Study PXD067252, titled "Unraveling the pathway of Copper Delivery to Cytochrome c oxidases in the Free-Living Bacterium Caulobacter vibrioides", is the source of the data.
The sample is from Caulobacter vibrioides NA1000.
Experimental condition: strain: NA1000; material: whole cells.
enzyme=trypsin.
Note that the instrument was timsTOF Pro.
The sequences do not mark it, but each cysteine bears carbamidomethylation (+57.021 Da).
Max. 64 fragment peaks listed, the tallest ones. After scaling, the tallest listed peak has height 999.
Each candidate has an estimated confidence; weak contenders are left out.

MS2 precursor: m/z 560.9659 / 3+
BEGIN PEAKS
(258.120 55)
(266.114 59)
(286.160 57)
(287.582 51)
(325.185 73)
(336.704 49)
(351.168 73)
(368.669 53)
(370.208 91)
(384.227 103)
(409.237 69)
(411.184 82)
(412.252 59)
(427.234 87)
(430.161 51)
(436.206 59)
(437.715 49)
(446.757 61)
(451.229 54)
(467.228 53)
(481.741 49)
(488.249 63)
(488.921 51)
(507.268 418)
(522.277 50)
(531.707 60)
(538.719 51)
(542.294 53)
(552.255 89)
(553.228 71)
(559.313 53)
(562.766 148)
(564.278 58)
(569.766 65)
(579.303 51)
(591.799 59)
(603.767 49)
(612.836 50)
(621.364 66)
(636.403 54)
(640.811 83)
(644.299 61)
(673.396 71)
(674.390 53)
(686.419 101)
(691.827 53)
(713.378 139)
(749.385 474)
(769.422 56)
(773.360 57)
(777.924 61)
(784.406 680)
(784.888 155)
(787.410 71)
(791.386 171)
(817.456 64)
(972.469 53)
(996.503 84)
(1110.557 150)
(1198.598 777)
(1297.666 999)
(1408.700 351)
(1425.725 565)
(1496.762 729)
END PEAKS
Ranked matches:
1. IAAQVANPEDLMRPR [secure]
Modifications: none | Molecular formula: C71H121N23O22S | Monoisotopic mass: 1679.8777 Da | Error: -1.1 ppm | Explained intensity: 61% | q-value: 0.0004 | From protein: Pilus assembly protein CpaD (cpaD, A0A0H3CB87) | Order not shown by the fragments: P8-E9, M12-R15
Matched peaks: 1297.67 = y11 | 1198.60 = y10 | 1496.76 = y13 | 784.41 = y14 2+ | 1425.73 = y12 | 507.27 = y8 2+ | 1408.70 = y12-NH3 | 1110.56 = y9-NH3 | 713.38 = y12 2+ | 384.23 = b4 | 370.21 = AAQV internal | 996.50 = y8-NH3 | 787.41 = y6 | 564.28 = y9 2+ | 769.42 = y6-H2O | 559.31 = y4 | 542.29 = y4-NH3 | 336.70 = y5 2+